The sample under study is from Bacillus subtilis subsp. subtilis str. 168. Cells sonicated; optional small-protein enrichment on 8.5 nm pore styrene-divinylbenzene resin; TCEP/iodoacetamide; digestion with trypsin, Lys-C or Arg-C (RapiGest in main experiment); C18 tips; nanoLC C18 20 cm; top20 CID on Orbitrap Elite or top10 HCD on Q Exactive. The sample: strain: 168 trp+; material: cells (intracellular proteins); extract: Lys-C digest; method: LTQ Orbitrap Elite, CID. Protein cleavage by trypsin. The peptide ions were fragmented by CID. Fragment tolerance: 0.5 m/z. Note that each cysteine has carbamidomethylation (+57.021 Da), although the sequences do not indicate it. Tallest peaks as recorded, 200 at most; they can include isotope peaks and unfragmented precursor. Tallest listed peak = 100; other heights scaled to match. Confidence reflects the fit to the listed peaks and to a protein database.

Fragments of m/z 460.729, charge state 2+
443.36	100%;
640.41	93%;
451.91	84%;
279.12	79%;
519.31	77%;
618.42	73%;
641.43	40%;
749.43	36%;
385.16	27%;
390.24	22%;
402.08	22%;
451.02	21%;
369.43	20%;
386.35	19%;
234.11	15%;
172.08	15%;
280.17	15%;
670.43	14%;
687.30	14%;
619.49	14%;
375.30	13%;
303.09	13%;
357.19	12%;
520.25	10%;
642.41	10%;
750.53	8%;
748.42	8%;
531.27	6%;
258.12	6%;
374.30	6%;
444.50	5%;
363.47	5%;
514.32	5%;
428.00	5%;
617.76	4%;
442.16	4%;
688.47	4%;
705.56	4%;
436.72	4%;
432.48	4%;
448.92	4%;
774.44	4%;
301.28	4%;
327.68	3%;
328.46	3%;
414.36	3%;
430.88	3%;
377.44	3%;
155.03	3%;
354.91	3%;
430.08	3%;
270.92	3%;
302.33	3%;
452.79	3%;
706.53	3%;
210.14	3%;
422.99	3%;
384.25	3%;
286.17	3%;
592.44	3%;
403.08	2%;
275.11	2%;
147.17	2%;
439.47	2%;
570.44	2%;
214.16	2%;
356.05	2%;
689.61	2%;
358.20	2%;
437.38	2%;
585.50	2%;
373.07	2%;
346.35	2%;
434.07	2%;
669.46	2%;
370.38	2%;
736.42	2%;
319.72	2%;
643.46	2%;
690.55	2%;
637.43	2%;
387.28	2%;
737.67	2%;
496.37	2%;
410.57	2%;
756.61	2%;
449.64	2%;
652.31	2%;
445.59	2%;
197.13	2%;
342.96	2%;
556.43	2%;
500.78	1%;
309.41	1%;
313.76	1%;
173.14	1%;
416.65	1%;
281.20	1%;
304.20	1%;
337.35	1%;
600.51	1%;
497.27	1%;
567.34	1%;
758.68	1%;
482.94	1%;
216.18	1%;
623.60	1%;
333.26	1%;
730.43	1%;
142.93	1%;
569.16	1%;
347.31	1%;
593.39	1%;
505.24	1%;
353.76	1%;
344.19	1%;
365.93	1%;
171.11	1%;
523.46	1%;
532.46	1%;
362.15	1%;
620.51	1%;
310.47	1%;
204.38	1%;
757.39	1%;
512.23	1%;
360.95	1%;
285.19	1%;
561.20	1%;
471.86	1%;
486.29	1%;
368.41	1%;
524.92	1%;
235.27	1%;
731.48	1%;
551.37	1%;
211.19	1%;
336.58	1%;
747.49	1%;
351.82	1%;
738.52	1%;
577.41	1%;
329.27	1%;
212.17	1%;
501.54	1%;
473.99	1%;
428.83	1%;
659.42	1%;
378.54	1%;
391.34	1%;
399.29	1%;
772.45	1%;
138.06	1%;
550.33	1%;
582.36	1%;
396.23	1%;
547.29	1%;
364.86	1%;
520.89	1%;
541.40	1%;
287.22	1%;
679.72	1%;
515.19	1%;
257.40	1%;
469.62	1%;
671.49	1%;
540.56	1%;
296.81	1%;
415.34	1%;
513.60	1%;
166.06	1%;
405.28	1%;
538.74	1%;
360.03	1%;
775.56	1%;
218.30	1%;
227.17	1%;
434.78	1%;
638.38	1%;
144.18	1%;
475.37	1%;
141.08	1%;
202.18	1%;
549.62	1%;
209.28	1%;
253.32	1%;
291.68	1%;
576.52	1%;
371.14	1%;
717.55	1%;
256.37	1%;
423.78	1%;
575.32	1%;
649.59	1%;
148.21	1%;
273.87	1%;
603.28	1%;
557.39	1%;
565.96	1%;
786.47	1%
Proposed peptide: GNMVEGVSK [99%]
Chemical formula: C37H65N11O14S; Theoretical neutral mass: 919.4433 Da; Explained intensity: 42%; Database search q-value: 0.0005; Species: Bacillus subtilis; Observed mass: 919.443 Da; Specificity: one end was not made by the enzyme
Peak assignments: 147.17 is y1 +K | 234.11 is y2 +S | 390.24 is y4 +GV | 519.31 is y5 +E | 618.42 is y6 +V | 749.43 is y7 +M | 375.30 is y7 2+ | 172.08 is b2 +GN | 303.09 is b3 +M | 402.08 is b4 +V | 531.27 is b5 +E | 687.30 is b7 +GV | 774.44 is b8 +S | 155.03 is b2-NH3 | 286.17 is b3-NH3 | 384.25 is b4-H2O | 385.16 is b4-NH3 | 275.11 is a3 | 451.91 is prec-H2O 2+ | 391.34 is y4 iso1 | 403.08 is b4 iso1 | 520.25 is y5 iso1 | 532.46 is b5 iso1 | 619.49 is y6 iso1 | 688.47 is b7 iso1 | 750.53 is y7 iso1 | 775.56 is b8 iso1